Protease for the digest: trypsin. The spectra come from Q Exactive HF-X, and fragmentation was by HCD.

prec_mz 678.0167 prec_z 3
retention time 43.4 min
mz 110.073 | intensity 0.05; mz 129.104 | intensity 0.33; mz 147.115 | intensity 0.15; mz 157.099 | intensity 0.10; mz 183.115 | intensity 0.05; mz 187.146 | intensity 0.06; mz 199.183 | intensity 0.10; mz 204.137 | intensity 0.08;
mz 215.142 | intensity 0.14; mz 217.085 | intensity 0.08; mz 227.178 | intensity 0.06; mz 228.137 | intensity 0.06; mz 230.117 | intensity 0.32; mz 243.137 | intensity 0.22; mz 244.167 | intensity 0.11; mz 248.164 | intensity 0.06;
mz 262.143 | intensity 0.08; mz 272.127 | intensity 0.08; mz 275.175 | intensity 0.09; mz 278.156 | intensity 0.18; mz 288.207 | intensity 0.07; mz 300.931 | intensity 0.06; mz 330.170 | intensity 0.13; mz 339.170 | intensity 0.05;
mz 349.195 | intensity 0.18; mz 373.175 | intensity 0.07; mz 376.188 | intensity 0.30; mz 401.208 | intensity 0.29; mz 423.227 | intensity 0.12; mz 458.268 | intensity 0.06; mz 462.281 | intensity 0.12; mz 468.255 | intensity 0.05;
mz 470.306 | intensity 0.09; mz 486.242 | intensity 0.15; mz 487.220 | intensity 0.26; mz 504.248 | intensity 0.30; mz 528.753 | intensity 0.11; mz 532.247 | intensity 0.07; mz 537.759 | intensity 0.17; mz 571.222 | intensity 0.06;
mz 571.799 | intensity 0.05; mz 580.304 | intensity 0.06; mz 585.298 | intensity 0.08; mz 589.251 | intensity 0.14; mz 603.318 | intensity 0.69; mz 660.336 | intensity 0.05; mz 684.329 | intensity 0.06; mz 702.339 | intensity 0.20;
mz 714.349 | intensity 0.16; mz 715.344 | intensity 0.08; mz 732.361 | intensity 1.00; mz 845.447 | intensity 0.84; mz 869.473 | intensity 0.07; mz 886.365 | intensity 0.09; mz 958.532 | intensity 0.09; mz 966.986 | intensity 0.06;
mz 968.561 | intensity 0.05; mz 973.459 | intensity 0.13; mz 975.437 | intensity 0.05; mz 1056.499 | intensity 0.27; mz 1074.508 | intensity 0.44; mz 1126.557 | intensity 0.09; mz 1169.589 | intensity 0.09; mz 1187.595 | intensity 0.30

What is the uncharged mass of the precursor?
2031.028 Da, where the mass equals 3 times (m/z − 1.00728).

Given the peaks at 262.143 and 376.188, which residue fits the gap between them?
That is a gap of 114.045, so it matches asparagine (N) (residue mass 114.043).

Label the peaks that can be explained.
y1 +K 147.115
y2 +D 262.143
y3 +N 376.188
y4 +Q 504.248
y5 +V 603.318
y6 +E 732.361
y7 +L 845.447
y7^2 423.227
y8 +L 958.532
y17^2 966.986
b2 +VG 157.099
b3 +D 272.127
b4 +T 373.175
b9 973.459
b10 +T 1074.508
b10^2 537.759
b11 +L 1187.595
y4-NH3 487.220
y6-H2O 714.349
b5-H2O 468.255
b10-H2O 1056.499
b10-H2O^2 528.753
b11-H2O 1169.589
a2 129.104
int(TI-CO) 187.146
int(LL-CO) 199.183
int(TI) 215.142
int(DT) 217.085
int(LL) 227.178
int(VQ) 228.137
int(LE) 243.137
int(DTI) 330.170
int(DTIK) 458.268

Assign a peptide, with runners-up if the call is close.
VGDTIKEDDTLLEVQNDK
Estimated probability: 99%

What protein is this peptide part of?
Dihydrolipoamide acetyltransferase component of pyruvate dehydrogenase complex (RAK27_16750, A0AAW9K7Y3, Carnobacterium maltaromaticum), residues 26 to 43.

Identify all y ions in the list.
y1, y2, y3, y4, y5, y6, y7, y8 and y17.